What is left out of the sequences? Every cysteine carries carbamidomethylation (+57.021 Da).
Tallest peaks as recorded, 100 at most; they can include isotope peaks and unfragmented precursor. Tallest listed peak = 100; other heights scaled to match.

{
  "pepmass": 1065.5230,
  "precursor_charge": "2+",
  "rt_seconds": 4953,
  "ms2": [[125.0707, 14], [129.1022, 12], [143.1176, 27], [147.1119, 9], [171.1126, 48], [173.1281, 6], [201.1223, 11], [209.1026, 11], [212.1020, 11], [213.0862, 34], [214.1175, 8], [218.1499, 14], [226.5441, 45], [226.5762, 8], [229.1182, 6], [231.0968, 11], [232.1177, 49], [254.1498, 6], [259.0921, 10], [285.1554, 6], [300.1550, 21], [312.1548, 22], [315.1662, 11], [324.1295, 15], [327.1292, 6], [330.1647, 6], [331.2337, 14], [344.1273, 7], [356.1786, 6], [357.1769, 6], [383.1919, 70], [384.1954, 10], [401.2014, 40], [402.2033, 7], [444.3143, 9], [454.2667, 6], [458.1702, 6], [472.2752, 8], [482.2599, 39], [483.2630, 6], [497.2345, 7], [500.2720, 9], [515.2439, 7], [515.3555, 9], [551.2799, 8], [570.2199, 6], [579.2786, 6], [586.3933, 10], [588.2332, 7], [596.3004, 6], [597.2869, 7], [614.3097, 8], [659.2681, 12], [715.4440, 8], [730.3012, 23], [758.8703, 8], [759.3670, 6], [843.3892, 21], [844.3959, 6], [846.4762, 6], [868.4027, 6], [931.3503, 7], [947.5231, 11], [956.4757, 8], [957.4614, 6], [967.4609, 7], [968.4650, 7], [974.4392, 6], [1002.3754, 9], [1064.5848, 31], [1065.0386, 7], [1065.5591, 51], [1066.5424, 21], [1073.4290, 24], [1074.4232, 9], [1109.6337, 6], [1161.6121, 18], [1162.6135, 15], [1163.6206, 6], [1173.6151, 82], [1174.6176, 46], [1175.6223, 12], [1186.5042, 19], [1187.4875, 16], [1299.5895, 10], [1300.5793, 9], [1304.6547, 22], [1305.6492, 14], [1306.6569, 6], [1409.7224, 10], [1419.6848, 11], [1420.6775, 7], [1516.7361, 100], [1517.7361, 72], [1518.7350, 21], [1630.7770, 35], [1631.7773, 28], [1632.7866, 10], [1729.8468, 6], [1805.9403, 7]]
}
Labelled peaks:
147.1119 → y1
218.1499 → y2
331.2337 → y3
444.3143 → y4
515.3555 → y5
586.3933 → y6
846.4762 → y8
947.5231 → y9
1173.6151 → y11
1304.6547 → y12
1419.6848 → y13
1516.7361 → y14
758.8703 → y14^2+
1630.7770 → y15
1729.8468 → y16
171.1126 → b2
300.1550 → b3
401.2014 → b4
500.2720 → b5
614.3097 → b6
129.1022 → y1-H2O
201.1223 → y2-NH3
383.1919 → b4-H2O
482.2599 → b5-H2O
596.3004 → b6-H2O
597.2869 → b6-NH3
143.1176 → a2
472.2752 → a5
212.1020 → internal NP
213.0862 → internal PD
214.1175 → internal VN
229.1182 → internal VE
231.0968 → internal ET
312.1548 → internal VET-H2O
315.1662 → internal TVN
327.1292 → internal NPD
330.1647 → internal VET
344.1273 → internal PDM
458.1702 → internal NPDM
570.2199 → internal PDMPE
588.2332 → internal PETME
659.2681 → internal PETMEA
384.1954 → b4-H2O isotope
402.2033 → b4 isotope
483.2630 → b5-H2O isotope
759.3670 → y14^2+ isotope
1174.6176 → y11 isotope
1175.6223 → y11 2nd isotope
1305.6492 → y12 isotope
1306.6569 → y12 2nd isotope
1420.6775 → y13 isotope
1517.7361 → y14 isotope
1518.7350 → y14 2nd isotope
1631.7773 → y15 isotope
1632.7866 → y15 2nd isotope
Matches: {"AVETVNPDMPETMEAAIIAK": 0.99}
Mods: none | Error: -3.3 ppm | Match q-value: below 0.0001 | Organism: Fervidobacterium pennivorans | Measured neutral mass: 2129.031 Da | Cleavage: one end was not made by the enzyme

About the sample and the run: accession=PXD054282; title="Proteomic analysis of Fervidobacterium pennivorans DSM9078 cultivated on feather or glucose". Origin (species): Fervidobacterium pennivorans DSM 9078. Recorded for this sample: strain: DSM 9078; genome: CP003260. The proteins underwent trypsin digestion. Instrument | Orbitrap Exploris 480.